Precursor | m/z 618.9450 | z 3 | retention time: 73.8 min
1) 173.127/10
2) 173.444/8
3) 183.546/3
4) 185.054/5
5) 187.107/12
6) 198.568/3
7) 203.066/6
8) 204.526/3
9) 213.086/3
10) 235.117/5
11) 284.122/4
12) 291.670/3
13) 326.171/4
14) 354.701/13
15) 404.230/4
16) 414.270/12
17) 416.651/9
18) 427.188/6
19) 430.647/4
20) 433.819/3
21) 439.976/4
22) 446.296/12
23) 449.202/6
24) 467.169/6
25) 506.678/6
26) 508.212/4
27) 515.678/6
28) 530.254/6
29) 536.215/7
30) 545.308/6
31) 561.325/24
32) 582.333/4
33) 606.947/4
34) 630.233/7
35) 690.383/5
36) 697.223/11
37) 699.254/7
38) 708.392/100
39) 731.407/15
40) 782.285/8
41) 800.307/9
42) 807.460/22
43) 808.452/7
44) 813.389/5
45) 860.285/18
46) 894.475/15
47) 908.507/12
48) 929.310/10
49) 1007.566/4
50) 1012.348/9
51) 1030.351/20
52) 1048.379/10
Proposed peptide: DDPHAC[+58.0055]YSTVFDK[+58.0055]LK, probability 65% / DDPHAC[+58.0055]YSTVFDKLK[+58.0055], probability 5%
Assignments for the leading candidate:
- y5, 708.392
- y4, 561.325
- y6, 807.460
- b9-H2O, 1030.351
- b7, 860.285
- y5++, 354.701
- y3, 446.296
- y7, 908.507
- b6, 697.223
- b8-H2O, 929.310
- PHAC[+58.0055]Y internal, 630.233
- b5, 536.215
- b9-H2O++, 515.678
- FDK[+58.0055] internal, 449.202
- a2, 203.066
- PHAC[+58.0055] internal, 467.169
- PH internal, 235.117
- y5-H2O, 690.383
- b7++, 430.647
- y6++, 404.230
- a5, 508.212
- DP internal, 213.086

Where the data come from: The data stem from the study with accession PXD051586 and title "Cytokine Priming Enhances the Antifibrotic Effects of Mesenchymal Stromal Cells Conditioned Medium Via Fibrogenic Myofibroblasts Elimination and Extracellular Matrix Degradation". The sample is from Homo sapiens. Sample details: strain: adipose-derived mesenchymal stromal cells; material: conditioned medium; treatment: none (resting); extract: proteins retained on 3 kDa filter. Protein cleavage by trypsin. The experiment used Orbitrap Fusion as its mass spectrometer.